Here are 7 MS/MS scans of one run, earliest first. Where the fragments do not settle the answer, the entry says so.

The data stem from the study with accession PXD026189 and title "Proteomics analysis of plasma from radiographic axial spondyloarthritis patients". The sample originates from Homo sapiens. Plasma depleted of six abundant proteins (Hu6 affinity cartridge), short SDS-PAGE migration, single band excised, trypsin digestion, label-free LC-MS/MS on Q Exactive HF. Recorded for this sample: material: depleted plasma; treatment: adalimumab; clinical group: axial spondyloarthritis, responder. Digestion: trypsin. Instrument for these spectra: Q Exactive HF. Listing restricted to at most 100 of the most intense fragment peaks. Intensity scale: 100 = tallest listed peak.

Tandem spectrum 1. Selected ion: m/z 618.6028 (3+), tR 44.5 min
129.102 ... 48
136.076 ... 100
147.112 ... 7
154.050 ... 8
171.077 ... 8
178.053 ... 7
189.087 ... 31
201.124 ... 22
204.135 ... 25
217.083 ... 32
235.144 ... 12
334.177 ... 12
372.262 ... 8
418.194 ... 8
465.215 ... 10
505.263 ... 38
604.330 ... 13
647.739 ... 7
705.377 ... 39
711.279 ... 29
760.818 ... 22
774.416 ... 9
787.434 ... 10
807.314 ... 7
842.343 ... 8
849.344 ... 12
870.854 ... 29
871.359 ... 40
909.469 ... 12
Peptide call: LGYVTADGETSGSITC(+57.02)GK plus a calcium ion in place of two protons (+37.947 Da), site not determined (low)
Measured neutral mass: 1852.787 Da
Ions assigned:
* 136.076 = imm. Y
* 129.102 = y1-H2O+
* 871.359 = y17++ iso1
* 711.279 = y14++
* 870.854 = y17++
* 204.135 = y2+
* 760.818 = y15++
* 334.177 = b3+
* 465.215 = y4+
* 842.343 = y16++
* 147.112 = y1+

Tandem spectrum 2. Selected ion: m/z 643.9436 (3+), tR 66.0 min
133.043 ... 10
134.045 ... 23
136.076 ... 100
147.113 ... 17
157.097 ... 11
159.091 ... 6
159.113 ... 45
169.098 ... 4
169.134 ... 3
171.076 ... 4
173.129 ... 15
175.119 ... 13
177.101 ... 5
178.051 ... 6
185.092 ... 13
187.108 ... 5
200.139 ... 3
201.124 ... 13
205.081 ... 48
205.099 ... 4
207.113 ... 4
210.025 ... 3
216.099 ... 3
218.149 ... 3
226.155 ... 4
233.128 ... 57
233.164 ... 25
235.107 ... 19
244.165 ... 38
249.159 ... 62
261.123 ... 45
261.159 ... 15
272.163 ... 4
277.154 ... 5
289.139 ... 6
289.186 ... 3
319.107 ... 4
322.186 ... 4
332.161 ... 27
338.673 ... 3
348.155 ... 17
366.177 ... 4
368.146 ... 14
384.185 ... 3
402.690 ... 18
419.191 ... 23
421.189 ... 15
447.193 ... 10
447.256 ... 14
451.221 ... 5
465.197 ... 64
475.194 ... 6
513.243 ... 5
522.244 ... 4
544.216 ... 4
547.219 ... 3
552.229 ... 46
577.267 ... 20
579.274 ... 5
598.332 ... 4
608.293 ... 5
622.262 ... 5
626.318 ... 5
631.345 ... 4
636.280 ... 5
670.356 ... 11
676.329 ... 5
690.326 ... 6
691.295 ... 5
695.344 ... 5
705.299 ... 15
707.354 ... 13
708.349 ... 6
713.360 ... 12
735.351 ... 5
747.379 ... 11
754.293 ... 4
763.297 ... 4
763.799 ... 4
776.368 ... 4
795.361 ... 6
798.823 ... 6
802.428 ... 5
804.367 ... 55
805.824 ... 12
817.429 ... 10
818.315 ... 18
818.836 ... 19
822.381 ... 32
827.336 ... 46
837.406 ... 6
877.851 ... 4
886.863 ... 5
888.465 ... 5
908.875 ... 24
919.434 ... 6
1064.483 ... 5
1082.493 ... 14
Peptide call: not identified
Measured neutral mass: 1928.809 Da

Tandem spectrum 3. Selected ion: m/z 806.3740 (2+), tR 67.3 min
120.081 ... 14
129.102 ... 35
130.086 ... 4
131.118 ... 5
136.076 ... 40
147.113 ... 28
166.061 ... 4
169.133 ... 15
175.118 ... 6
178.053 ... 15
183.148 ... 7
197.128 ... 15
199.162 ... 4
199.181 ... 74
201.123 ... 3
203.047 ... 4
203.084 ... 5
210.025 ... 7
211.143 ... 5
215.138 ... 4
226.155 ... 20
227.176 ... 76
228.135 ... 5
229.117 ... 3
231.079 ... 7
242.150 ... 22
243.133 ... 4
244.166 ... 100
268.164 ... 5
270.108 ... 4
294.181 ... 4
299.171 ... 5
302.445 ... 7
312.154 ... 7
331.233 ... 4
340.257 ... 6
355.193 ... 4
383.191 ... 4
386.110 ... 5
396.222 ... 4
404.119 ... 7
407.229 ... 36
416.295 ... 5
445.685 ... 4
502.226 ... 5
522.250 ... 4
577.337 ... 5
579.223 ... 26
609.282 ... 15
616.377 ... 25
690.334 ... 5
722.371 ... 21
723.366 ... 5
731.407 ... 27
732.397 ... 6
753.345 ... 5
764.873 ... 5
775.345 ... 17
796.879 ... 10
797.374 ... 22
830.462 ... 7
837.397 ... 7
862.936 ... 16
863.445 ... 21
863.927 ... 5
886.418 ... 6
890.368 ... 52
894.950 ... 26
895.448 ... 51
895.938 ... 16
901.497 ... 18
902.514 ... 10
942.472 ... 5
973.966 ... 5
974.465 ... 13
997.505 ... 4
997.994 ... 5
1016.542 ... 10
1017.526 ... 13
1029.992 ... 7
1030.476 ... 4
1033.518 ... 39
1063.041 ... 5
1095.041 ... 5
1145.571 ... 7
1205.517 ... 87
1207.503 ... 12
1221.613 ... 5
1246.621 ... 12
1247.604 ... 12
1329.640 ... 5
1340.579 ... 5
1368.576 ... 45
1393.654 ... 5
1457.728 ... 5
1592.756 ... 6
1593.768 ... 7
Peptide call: M(+15.99)T(-18.01)SNFPVDLSDYPK (moderate); or M(+15.99)TS(-18.01)NFPVDLSDYPK (very low)
Too few site-determining ions to place the modification firmly.
Source protein: Apolipoprotein B-100 (APOB, P04114)
Residues: 1189-1202
Taxon: Homo sapiens
Measured neutral mass: 1610.733 Da
Ions assigned, assuming the first:
* 244.166 = y2+
* 1205.517 = b11+
* 890.368 = b8+
* 1368.576 = b12+
* 136.076 = imm. Y
* 1033.518 = y9+
* 407.229 = y3+
* 129.102 = y1-H2O+
* 147.113 = y1+
* 579.223 = b5+
* 797.374 = prec-H2O++
* 722.371 = y6+
* 226.155 = y2-H2O+
* 775.345 = b7+
* 609.282 = y5+
* 169.133 = internal-PV-CO
* 197.128 = internal-PV
* 120.081 = imm. F
* 231.079 = b2+
* 312.154 = internal-PVD
* 837.397 = y7+
* 1340.579 = a12+
* 203.084 = a2+
* 130.086 = y1-NH3+
* 522.250 = y4+
* 229.117 = internal-DL
* 201.123 = internal-LS

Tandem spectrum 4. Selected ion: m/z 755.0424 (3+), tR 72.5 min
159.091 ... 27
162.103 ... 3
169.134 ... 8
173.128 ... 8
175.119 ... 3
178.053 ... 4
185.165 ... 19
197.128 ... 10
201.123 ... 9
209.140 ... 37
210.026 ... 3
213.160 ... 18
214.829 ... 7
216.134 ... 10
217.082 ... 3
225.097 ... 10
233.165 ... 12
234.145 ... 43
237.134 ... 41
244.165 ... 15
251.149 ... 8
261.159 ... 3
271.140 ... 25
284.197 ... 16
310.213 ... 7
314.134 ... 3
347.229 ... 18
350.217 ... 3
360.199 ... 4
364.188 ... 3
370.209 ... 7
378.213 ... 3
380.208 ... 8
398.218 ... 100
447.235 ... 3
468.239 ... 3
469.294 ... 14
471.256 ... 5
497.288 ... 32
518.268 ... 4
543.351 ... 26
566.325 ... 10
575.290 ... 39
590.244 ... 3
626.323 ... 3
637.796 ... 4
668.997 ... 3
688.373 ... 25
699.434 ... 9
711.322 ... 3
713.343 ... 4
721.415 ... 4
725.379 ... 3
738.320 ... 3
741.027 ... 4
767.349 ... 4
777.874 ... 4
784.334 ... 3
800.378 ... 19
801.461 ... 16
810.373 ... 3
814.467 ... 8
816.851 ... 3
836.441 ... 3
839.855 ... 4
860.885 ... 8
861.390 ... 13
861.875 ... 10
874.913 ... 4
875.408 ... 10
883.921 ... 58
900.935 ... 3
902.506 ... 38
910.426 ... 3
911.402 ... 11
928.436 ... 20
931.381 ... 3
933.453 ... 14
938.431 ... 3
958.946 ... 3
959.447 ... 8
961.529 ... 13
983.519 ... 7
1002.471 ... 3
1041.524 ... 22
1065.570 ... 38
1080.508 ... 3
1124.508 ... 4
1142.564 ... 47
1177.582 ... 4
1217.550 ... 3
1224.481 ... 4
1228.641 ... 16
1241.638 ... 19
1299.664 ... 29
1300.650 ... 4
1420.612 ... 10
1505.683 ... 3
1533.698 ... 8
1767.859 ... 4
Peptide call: FLHVPDTFEGHFDGVPVISK, carrying a sodium ion in place of a proton (+21.982 Da) at an undetermined site (high)
Source protein: Inter-alpha-trypsin inhibitor heavy chain H2 (ITIH2, P19823)
Residues: 223-242
Taxon: Homo sapiens
Measured neutral mass: 2262.105 Da
Ions assigned:
* 398.218 = b3+
* 883.921 = y16++
* 234.145 = y2+
* 497.288 = b4+
* 543.351 = y5+
* 347.229 = y3+
* 933.453 = y17++
* 469.294 = a4+
* 861.390 = b15++ iso1
* 233.165 = a2+
* 875.408 = y16-NH3++
* 216.134 = y2-H2O+
* 699.434 = y7+
* 860.885 = b15++
* 380.208 = b3-H2O+
* 310.213 = internal-PVI
* 983.519 = y9+
* 777.874 = y14++
* 1177.582 = y11+
* 874.913 = y16-H2O++
* 314.134 = internal-PDT
* 836.441 = y8+
* 350.217 = y7++
* 261.159 = b2+
* 958.946 = b17++
* 590.244 = internal-PDTFE

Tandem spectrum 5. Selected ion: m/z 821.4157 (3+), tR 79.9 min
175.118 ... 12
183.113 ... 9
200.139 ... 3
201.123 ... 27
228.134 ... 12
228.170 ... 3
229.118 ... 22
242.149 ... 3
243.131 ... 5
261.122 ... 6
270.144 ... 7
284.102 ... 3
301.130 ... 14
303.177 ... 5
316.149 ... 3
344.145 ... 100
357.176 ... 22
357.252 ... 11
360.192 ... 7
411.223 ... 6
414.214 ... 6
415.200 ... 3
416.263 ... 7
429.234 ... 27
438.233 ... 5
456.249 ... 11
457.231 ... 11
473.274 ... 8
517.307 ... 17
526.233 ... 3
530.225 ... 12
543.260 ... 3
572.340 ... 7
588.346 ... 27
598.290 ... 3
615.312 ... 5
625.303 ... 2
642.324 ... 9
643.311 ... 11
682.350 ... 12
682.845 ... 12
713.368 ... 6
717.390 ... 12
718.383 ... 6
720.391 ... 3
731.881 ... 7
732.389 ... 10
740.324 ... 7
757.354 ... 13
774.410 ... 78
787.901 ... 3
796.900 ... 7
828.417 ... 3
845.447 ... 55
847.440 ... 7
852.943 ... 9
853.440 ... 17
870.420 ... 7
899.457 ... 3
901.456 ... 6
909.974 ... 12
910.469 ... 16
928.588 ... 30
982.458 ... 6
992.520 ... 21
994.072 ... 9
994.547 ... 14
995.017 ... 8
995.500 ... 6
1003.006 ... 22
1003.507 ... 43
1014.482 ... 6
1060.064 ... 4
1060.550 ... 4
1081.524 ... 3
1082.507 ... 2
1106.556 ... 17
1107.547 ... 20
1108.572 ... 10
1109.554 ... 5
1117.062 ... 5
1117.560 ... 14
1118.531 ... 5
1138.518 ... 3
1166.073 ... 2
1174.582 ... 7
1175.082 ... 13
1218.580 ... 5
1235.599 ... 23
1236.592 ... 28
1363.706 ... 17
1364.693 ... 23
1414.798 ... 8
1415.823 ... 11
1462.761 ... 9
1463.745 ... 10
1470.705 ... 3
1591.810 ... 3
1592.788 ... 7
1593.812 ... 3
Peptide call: IDDIWNLEVKEN(+0.98)FAGEATLQR (high)
Chemical formula: C109H168N28O37
Source protein: Apolipoprotein B-100 (APOB, P04114)
Residues: 3538-3558
Taxon: Homo sapiens
Measured neutral mass: 2461.225 Da
Ions assigned:
* 344.145 = b3+
* 774.410 = y7+
* 845.447 = y8+
* 1003.507 = y17++
* 1236.592 = y11+
* 588.346 = y5+
* 201.123 = a2+
* 429.234 = a4+
* 1364.693 = y12+
* 229.118 = b2+
* 357.176 = internal-NLE
* 992.520 = y9+
* 1107.547 = y10+
* 853.440 = y15++
* 517.307 = y4+
* 910.469 = y16++
* 1117.560 = y19++
* 301.130 = internal-WN
* 1175.082 = y20++
* 757.354 = b6+
* 717.390 = y6+
* 530.225 = internal-DDIW
* 682.845 = y12++
* 228.134 = internal-NL
* 175.118 = y1+
* 456.249 = internal-NLEV
* 457.231 = b4+
* 643.311 = b5+
* 1108.572 = y19-H2O++
* 1463.745 = y13+
* 732.389 = y13++
* 740.324 = b6-NH3+
* 416.263 = y3+
* 796.900 = y14++
* 1592.788 = y14+
* 414.214 = internal-IWN
* 901.456 = y16-H2O++
* 982.458 = b8-NH3+
* 615.312 = a5+
* 1218.580 = y11-H2O+
* 303.177 = y2+
* 1060.064 = y18++
* 1470.705 = b12+
* 415.200 = internal-DIW
* 1081.524 = b9-NH3+
* 200.139 = internal-NL-CO
* 828.417 = y8-NH3+
* 543.260 = internal-WNLE
* 787.901 = y14-H2O++
* 242.149 = internal-LQ
* 228.170 = internal-VK
* 316.149 = a3+
* 1166.073 = y20-H2O++
* 625.303 = b5-H2O+

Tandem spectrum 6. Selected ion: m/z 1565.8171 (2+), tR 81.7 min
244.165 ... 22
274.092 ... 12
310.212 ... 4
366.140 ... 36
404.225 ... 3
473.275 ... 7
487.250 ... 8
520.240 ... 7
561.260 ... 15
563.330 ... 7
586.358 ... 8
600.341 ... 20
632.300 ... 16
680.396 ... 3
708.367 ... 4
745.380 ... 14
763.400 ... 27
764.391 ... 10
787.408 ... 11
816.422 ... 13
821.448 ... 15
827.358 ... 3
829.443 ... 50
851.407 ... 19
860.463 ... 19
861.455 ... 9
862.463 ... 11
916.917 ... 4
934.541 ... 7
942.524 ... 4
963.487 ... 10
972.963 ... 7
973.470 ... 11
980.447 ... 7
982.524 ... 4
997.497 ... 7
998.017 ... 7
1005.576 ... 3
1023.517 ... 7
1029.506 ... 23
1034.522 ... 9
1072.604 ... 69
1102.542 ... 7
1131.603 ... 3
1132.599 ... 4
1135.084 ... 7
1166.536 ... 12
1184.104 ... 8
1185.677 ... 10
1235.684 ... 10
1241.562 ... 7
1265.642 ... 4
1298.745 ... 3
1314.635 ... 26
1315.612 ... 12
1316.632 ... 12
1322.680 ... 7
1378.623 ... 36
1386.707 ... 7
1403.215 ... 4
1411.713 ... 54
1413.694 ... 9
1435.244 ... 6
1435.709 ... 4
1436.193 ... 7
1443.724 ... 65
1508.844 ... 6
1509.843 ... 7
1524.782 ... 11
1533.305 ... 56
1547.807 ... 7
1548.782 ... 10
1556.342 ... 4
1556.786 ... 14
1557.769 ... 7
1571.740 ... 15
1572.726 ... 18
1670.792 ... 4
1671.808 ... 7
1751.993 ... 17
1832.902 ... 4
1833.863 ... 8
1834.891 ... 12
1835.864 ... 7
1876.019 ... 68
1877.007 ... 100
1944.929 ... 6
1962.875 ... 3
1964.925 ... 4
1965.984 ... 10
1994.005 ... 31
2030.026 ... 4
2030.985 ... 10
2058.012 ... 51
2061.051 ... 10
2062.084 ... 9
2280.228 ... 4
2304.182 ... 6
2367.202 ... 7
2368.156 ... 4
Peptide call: FRVVSM(+15.99)DENFHPLNELIPLVYIQDPK selected as M+1 (high)
Chemical formula: C144H221N35O41S
Source protein: Alpha-2-macroglobulin (A2M, P01023)
Residues: 146-171
Taxon: Homo sapiens
Measured neutral mass: 3129.620 Da (M+1 peak)
Ions assigned:
* 1072.604 = y9+
* 1443.724 = b24++
* 1533.305 = prec-CH4SO++
* 2058.012 = b17+
* 1378.623 = b11+
* 1994.005 = b17-CH4SO+
* 763.400 = y6+
* 1314.635 = y22++
* 1029.506 = b17++
* 244.165 = y2+
* 600.341 = y5+
* 851.407 = b7+
* 1751.993 = y15+
* 1571.740 = b13-NH3+
* 1556.786 = prec-NH3++
* 745.380 = y6-H2O+
* 973.470 = b16++ iso1
* 787.408 = b7-CH4SO+
* 862.463 = y7+
* 1185.677 = y10+
* 1184.104 = b20++
* 586.358 = internal-PLVYI
* 487.250 = y4+
* 2367.202 = b20+
* 980.447 = b8+
* 520.240 = internal-YIQD
* 1241.562 = b10+
* 972.963 = b16++
* 473.275 = internal-PLVY
* 1944.929 = b16+
* 2030.026 = a17+
* 1265.642 = b21++
* 310.212 = internal-PLV
* 680.396 = internal-PLNELI
* 1131.603 = y19-NH3++

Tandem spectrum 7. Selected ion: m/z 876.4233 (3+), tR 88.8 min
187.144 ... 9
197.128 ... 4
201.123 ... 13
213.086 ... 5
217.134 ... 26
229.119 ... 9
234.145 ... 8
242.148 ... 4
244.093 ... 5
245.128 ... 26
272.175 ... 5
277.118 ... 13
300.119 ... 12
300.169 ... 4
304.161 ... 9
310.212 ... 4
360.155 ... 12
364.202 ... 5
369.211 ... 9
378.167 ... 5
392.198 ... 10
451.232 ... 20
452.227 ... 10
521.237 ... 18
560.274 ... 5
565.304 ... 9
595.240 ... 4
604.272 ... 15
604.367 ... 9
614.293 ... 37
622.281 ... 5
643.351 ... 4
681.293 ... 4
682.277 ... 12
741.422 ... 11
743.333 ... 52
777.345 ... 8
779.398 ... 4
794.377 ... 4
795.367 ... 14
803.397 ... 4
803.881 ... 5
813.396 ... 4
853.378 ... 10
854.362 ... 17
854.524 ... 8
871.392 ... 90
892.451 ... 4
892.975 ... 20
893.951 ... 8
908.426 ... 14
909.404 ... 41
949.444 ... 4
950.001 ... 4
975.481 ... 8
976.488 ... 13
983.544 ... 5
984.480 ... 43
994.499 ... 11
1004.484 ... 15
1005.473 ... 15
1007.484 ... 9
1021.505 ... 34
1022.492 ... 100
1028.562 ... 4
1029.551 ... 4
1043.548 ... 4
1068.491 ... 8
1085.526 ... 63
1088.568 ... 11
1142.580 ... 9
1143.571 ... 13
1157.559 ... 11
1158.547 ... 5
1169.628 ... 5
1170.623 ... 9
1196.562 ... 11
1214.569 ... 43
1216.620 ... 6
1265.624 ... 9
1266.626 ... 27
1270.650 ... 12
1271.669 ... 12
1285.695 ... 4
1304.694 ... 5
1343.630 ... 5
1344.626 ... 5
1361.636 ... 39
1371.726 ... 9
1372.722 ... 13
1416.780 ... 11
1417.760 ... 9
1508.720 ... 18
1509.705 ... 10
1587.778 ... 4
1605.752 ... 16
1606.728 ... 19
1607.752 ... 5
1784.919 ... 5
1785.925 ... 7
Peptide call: N(+0.98)QDVHSINLPFFETLQEYFER (low); or NQ(+0.98)DVHSINLPFFETLQEYFER (low)
Too few site-determining ions to place the modification firmly.
Source protein: Apolipoprotein B-100 (APOB, P04114)
Residues: 2063-2083
Taxon: Homo sapiens
Measured neutral mass: 2626.248 Da
Ions assigned, assuming the first:
* 1022.492 = b9+
* 871.392 = y6+
* 1085.526 = y8+
* 743.333 = y5+
* 984.480 = y7+
* 1214.569 = y9+
* 909.404 = b8+
* 1361.636 = y10+
* 614.293 = y4+
* 1266.626 = b11+
* 245.128 = internal-PF
* 217.134 = internal-PF-CO
* 451.232 = y3+
* 521.237 = internal-PFFE
* 1508.720 = y11+
* 854.362 = y6-NH3+
* 1605.752 = y12+
* 1005.473 = b9-NH3+
* 1004.484 = b9-H2O+
* 908.426 = y14-NH3++
* 795.367 = b7+
* 277.118 = internal-FE
* 201.123 = internal-SI
* 682.277 = b6+
* 360.155 = internal-FET-H2O
* 994.499 = a9+
* 1196.562 = y9-H2O+
* 452.227 = internal-HSIN
* 853.378 = y6-H2O+
* 392.198 = internal-PFF
* 1007.484 = b17++
* 304.161 = y2+
* 777.345 = b7-H2O+
* 1068.491 = y8-NH3+
* 244.093 = b2+
* 1344.626 = y10-NH3+
* 560.274 = b10++
* 1343.630 = y10-H2O+
* 378.167 = internal-FET
* 595.240 = b5+
* 794.377 = y12-H2O++
* 242.148 = internal-LQ